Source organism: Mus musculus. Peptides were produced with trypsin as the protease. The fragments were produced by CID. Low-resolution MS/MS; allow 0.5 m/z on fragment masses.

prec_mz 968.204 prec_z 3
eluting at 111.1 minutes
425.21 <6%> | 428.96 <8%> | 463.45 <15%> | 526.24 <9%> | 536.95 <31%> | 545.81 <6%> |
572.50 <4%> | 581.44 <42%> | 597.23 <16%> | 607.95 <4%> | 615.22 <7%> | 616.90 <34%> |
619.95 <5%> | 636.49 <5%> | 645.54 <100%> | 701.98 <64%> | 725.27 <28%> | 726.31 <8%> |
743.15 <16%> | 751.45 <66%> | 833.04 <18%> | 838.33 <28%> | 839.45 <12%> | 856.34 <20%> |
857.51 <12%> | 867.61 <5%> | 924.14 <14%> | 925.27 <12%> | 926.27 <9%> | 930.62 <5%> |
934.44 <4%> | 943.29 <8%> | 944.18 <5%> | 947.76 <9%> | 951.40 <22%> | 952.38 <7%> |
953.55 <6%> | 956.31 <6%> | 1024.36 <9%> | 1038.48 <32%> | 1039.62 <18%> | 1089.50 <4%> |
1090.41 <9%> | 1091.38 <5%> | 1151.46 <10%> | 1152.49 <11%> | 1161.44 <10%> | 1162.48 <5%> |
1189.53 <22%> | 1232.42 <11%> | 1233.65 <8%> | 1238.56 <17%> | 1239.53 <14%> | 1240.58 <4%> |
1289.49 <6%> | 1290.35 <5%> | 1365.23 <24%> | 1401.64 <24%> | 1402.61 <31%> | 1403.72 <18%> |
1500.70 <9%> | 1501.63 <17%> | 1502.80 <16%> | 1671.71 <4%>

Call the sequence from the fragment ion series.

The precursor is at m/z 968.204, its charge is 3+, and its neutral mass is 2901.590 Da.

In the y series, reading runs from the C-terminus and begins at water plus a proton (19.018):
y 425.21: +406.19 = a gap (residues unknown)
y 526.24: +101.03 = T
y 597.23: +70.99 = A
y 725.27: +128.04 = Q
y 838.33: +113.06 = L/I
y 951.40: +113.07 = L/I
y 1038.48: +87.08 = S
y 1151.46: +112.98 = L/I
y 1238.56: +87.10 = S
y 1401.64: +163.08 = Y
y 1500.70: +99.06 = V
MH+ - last y ion: 1401.90 = a gap (residues unknown)

b-ion series, N-terminus onward, starting at 1.007 (a proton):
b 615.22: +614.21 = a gap (residues unknown)
b 743.15: +127.93 = Q
b 856.34: +113.19 = L/I
b 943.29: +86.95 = S
b 1090.41: +147.12 = F
b 1161.44: +71.03 = A
b 1232.42: +70.98 = A
b 1289.49: +57.07 = G
b 1402.61: +113.12 = L/I
b 1501.63: +99.02 = V

Combined: (614.21 Da)QLSFAAGLVYSLSLLQAT(406.19 Da). These steps give only the mass of each gap. Read L as L or I.

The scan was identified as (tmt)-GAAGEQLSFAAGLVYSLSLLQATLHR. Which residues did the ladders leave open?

Gap 614.21 -> (tmt)-GAAGE (614.323)
Gap 406.19 -> LHR (406.244)
The peptide's calculated mass is 2901.592 Da.

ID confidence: near certain, 99%
Fragment assignments: 751.45 (b14++), 701.98 (b13++), 581.44 (y16+++), 616.90 (b11++), 1038.48 (y9+), 1402.61 (b13+), 838.33 (y7+), 725.27 (y6+), 1401.64 (y12+), 1365.23 (b25++), 1189.53 (b22++), 951.40 (y8+), 856.34 (b7+), 1039.62 (y9+ 13C), 833.04 (b15++), 1403.72 (b13+ 13C), 1501.63 (b14+), 1238.56 (y11+), 743.15 (b6+), 597.23 (y5+), 1502.80 (b14+ 13C), 924.14 (b17-H2O++), 839.45 (y7+ 13C), 857.51 (b7+ 13C), 1232.42 (b11+), 1161.44 (b10+), 1151.46 (y10+), 1500.70 (y13+), 526.24 (y4+), 1090.41 (b9+), 943.29 (b8+), 726.31 (y6+ 13C), 615.22 (b5+), 952.38 (y8+ 13C), 425.21 (y3+), 1289.49 (b12+), 545.81 (b9++), 1290.35 (b12+ 13C), 1162.48 (b10+ 13C), 1091.38 (b9+ 13C), 944.18 (b8+ 13C), 619.95 (y11++), 934.44 (y8-NH3+), 1089.50 (b20++)